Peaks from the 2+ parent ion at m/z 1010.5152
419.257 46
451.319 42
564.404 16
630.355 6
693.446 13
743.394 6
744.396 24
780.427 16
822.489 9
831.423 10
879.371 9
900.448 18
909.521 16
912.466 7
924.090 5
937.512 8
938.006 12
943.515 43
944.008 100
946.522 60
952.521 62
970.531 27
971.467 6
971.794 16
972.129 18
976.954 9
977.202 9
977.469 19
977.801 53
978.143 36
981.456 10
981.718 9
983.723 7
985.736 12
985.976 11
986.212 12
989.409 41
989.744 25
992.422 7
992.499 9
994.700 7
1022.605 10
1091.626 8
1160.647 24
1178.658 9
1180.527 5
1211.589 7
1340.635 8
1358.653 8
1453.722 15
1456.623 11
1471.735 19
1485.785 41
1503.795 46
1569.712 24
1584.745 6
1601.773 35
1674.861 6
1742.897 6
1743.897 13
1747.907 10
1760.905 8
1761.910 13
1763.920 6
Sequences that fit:
- (tmtpro)-NPNNSS(ph)LSEEIK(tmtpro) | 95%
Modifications: a TMTpro tag on the N-terminus, phosphorylation on S6 and a TMTpro tag on K12 | Chemical formula: C70[13C]14H141N18[15N]4O32P | Matched intensity: 32% | Backbone bonds with an ion: 10 of 11 | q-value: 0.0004 | Protein match: FERRY endosomal RAB5 effector complex subunit 3 (Ferry3, Q91YN0) | Residues: 236-247 | Neutral mass: 2019.016 Da
Peak identities:
* 419.257 = b1
* 1503.795 = y11-H3PO4
* 451.319 = y1
* 1601.773 = y11
* 1569.712 = b11
* 744.396 = b4
* 1471.735 = b11-H3PO4
* 900.448 = b6-H3PO4
* 909.521 = y5
* 564.404 = y2
* 693.446 = y3
* 1456.623 = b10
* 1022.605 = y6
* 831.423 = b5
* 1178.658 = y8-H3PO4
* 822.489 = y4
* 1091.626 = y7-H3PO4
* 1358.653 = b10-H3PO4
* 1584.745 = y11-NH3
* 630.355 = b3
* 1180.527 = b8-H2O

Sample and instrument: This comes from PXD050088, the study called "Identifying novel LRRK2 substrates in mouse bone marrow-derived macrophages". Species of origin: Mus musculus. Cells lysed in urea buffer, reduced, alkylated, digested with LysC and trypsin, TMTpro 16-plex labelled and pooled. Phosphopeptides enriched by sequential metal oxide affinity chromatography (SMOAC), basic reversed-phase fractionated, analysed on an Orbitrap Eclipse with HCD MS2 or SPS MS3. The sample: material: bone marrow-derived macrophages. The sample was digested using trypsin. MS instrument: Orbitrap Eclipse | fragmentation: CID.